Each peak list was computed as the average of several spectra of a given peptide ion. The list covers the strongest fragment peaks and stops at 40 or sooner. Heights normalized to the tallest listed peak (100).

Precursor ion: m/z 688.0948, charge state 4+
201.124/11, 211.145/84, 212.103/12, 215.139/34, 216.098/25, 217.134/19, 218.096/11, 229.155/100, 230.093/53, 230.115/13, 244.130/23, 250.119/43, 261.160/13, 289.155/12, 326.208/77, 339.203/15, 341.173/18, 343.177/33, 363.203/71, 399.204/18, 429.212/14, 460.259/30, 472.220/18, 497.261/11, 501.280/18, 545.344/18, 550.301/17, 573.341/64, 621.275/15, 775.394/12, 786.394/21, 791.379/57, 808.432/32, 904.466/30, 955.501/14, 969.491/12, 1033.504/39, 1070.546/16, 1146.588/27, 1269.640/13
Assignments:
* 1033.50 = y18-NH3++
* 1146.59 = y20-NH3++
* 216.10 = b2
* 1070.55 = y9
* 1269.64 = y11
* 969.49 = y8
* 497.26 = y4
Sequence: SQPGALIENEEQALAQTLEMVQHGR
Chance of being right: 60%
Close rivals: something else (prob. 40%)

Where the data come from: The sample was taken from Escherichia coli. Fragmentation was carried out by HCD.